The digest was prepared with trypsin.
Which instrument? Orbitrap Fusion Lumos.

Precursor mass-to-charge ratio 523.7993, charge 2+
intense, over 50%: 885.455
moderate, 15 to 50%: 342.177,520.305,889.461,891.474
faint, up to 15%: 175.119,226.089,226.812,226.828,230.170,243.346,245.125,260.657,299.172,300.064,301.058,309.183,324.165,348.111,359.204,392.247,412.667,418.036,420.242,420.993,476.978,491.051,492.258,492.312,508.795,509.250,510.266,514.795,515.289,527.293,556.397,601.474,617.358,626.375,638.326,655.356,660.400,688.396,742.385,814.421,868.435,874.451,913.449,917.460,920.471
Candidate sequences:
#1 [+304.2071]-SQPAPSR [99%]
Mods: a TMTpro tag on the N-terminus
Formula: C38[13C]7H76N12[15N]2O14
Monoisotopic mass: 1045.5841 Da
Explained intensity: 29%
Bonds covered: 5 of 6
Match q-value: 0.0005
Fragment ions:
175.119	y1 +R
359.204	y3 +PS
527.293	y5 +PA
655.356	y6 +Q
392.247	b1 +[+304.2071]-S
520.305	b2 +Q
617.358	b3 +P
688.396	b4 +A
245.125	y2-NH3
342.177	y3-NH3
510.266	y5-NH3
638.326	y6-NH3
492.312	a2
660.400	a4
514.795	parent-H2O^2
515.289	parent-NH3^2